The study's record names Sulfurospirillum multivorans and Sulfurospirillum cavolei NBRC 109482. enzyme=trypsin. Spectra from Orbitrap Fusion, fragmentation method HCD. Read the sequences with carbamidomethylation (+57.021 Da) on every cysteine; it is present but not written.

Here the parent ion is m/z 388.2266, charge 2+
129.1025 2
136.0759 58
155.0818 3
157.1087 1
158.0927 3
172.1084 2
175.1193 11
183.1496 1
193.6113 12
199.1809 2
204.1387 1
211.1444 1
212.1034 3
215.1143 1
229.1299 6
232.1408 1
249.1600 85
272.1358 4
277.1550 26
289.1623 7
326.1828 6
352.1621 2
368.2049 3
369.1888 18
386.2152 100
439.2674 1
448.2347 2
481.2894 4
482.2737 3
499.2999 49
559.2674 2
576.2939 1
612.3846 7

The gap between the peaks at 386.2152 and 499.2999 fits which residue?
For a gap of 113.0847, the match is leucine or isoleucine (L/I), with residue mass 113.0841.

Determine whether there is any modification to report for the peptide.
No.

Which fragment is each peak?
mz,ion
175.12,y1 +R
232.14,y2 +G
289.16,y3 +G
386.22,y4 +P
193.61,y4(2+)
499.30,y5 +I
612.38,y6 +I
277.16,b2 +YI
157.11,y1-H2O
158.09,y1-NH3
215.11,y2-NH3
272.14,y3-NH3
368.20,y4-H2O
369.19,y4-NH3
482.27,y5-NH3
249.16,a2
155.08,internal PG
183.15,internal IP-CO
211.14,internal IP
212.10,internal PGG
136.08,imm Y

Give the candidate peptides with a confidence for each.
YIIPGGR - 99%

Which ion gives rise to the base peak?
m/z 386.2152 is labelled y4, which refers to the last 4 residues (PGGR), charge 1+.

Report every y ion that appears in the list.
y1, y2, y3, y4, y5 and y6.

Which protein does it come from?
Biotin carboxylase (accC, A0AA86AR07, Sulfurospirillum multivorans), residues 357 to 363.

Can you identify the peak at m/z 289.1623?
m/z 289.1623 is identified as y3, representing the last 3 residues (GGR), charge 1+.